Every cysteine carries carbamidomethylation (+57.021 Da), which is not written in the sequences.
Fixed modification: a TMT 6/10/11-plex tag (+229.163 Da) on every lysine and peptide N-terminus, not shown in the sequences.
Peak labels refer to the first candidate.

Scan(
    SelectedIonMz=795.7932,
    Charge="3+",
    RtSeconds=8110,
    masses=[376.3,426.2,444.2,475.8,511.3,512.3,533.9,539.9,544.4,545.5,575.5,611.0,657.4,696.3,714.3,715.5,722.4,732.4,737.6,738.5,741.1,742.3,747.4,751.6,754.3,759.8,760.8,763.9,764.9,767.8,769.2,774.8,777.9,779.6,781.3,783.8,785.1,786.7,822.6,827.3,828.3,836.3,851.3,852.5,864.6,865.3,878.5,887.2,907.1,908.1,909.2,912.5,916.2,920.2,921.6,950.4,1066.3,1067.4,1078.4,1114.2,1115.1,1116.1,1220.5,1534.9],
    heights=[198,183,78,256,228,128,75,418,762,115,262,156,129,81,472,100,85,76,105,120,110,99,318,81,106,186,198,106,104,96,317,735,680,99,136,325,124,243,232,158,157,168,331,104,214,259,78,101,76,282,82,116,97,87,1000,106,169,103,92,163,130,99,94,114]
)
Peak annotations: 539.9 (b5^2) | 575.5 (y6^2 or b6^2) | 376.3 (y1) | 1078.4 (b5)
Likeliest peptide: DMMKNASESKLSK
Probability correct: 90%
Elemental formula: C91[13C]16H185N21[15N]4O30S2
Monoisotopic mass: 2384.3579 Da
Error: -0.0 ppm
Share of listed intensity explained: 8%
Bond coverage: 2 of 12
Order not shown by the fragments: D1-N5, A6-S12

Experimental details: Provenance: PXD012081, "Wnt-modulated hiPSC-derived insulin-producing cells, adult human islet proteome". Sample from Homo sapiens. Sample conditions: run type: fraction series; material: hiPSC-derived pancreatic endocrine cells and adult pancreatic islets (mixed in TMT pool); extract: basic pH reversed-phase peptide fraction. Proteins were proteolysed with trypsin. Tandem mass spectra were obtained on Orbitrap Fusion by means of CID fragmentation. Fragments were measured at unit resolution, so match them within 0.5 m/z.